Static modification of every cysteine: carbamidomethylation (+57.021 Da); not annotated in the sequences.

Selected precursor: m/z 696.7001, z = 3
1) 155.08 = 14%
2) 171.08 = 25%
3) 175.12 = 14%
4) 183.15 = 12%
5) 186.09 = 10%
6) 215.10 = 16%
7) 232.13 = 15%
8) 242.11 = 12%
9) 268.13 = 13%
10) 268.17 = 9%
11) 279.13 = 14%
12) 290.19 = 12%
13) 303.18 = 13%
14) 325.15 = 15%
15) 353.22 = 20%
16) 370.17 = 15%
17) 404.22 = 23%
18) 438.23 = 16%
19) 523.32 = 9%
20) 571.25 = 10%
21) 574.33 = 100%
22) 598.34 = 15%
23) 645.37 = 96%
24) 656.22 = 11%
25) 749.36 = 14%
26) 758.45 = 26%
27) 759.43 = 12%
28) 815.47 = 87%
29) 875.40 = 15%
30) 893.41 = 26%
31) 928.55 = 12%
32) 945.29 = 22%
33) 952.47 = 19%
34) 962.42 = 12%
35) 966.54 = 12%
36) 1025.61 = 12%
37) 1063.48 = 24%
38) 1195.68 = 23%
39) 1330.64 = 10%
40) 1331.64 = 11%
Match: no confident match

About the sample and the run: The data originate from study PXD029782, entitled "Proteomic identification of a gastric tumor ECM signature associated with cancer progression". Species: Homo sapiens. The study characterizes the extracellular matrix proteome of human gastric mucosa to find ECM remodeling linked to gastric cancer. Tissue from nine gastric adenocarcinoma patients (tumor, normal mucosa about 1 cm away and normal mucosa about 5 cm away) was decellularized and analysed by label-free quantitative proteomics. Sample details: material: normal distant gastric mucosa ECM (decellularized); clinical group: gastric adenocarcinoma patient. Proteins were cut into peptides with trypsin. These are HCD spectra acquired on Q Exactive.